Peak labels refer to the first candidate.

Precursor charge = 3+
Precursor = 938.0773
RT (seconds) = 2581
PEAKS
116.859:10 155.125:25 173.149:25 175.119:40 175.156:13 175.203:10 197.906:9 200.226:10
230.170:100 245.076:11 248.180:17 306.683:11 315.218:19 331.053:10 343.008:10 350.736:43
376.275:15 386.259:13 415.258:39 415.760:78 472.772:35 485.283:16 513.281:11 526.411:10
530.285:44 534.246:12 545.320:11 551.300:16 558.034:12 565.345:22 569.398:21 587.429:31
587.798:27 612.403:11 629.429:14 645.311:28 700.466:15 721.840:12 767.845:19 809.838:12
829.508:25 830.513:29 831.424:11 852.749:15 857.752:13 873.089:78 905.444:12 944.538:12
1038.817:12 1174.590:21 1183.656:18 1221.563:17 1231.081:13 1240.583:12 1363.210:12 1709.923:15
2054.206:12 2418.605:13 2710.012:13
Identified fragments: 175.119 y1, 629.429 y3, 315.218 y3 2+, 700.466 y4, 350.736 y4 2+, 829.508 y5, 415.258 y5 2+, 944.538 y6, 472.772 y6 2+, 530.285 y7 2+, 1174.590 y8, 587.798 y8 2+, 645.311 y9 2+, 587.429 b1, 830.513 b3, 415.760 b3 2+, 612.403 y3-NH3, 245.076 DE internal, 230.170 cleaved tag
Top hit: [TMT6plex]-K[TMT6plex]QDS[Phospho]S[Phospho]DEDDDDDEAPK[TMT6plex]R (99%)
PTMs: a TMT 6/10/11-plex tag on the N-terminus, a TMT 6/10/11-plex tag on K1, phosphorylation on S4, phosphorylation on S5 and a TMT 6/10/11-plex tag on K16
Share of listed intensity explained: 50%
Backbone bonds with an ion: 10 of 16
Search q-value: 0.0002
From protein: Chromodomain-helicase-DNA-binding protein 2 (CHD2, O14647)
Protein positions: 204-220
Taxon: Homo sapiens
Residues the ladder does not order: Q2-D3, S4-D8, P15-K16

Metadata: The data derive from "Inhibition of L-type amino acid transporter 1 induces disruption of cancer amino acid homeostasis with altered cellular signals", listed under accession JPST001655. Taxonomy: Homo sapiens. Sample details: material: biliary tract cancer cells; strain: KKU-100; time: 15 min; extract: Fe(III)-IMAC phosphopeptide enrichment. Enzymatic digestion was performed using trypsin. Acquisition instrument: Q Exactive.